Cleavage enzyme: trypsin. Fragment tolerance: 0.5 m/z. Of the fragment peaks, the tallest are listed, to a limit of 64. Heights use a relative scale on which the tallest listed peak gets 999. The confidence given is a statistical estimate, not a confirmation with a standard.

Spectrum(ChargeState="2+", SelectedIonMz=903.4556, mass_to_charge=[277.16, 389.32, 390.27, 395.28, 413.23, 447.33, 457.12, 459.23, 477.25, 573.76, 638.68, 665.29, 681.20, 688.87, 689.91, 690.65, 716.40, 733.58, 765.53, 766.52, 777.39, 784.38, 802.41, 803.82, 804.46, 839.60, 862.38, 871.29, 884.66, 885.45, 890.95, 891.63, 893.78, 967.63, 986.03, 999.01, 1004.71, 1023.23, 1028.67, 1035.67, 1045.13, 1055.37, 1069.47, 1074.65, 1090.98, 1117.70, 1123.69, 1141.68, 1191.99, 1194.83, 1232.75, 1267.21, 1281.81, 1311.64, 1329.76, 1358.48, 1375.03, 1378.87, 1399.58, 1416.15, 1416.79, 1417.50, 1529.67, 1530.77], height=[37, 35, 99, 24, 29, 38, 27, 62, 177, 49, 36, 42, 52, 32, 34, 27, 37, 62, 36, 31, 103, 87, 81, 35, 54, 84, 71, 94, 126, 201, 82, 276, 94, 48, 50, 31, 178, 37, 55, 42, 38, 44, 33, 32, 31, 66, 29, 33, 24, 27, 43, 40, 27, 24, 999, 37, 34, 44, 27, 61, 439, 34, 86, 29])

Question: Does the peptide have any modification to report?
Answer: Yes: oxidation on M1 and carbamidomethylation on C11.

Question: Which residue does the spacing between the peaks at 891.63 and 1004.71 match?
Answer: Between the peaks lies a gap of 113.08, matching leucine or isoleucine (L/I), for which the residue mass is 113.08.

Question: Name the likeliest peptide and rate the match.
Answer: M[Oxidation]ELSPDLISAC[Carbamidomethyl]LALEK (99%)

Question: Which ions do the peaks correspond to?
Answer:
277.16	b2
389.32	y3
390.27	b3
459.23	b4-H2O
477.25	b4
716.40	y6-NH3
733.58	y6
765.53	y14++
784.38	b7-H2O
802.41	b7
804.46	y7
891.63	y8
1004.71	y9
1117.70	y10
1232.75	y11
1329.76	y12
1416.79	y13
1530.77	b14

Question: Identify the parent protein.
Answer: KN motif and ankyrin repeat domain-containing protein 2 (KANK2, Q63ZY3), residues 588 to 603.

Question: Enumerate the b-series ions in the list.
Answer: b2, b3, b4, b7 and b14.

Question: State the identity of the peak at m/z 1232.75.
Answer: m/z: 1232.75 | Ion: y11 | Description: the last 11 residues (DLISACLALEK), charge 1+

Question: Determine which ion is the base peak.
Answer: mz=1329.76; ion=y12; description=the last 12 residues (PDLISACLALEK), charge 1+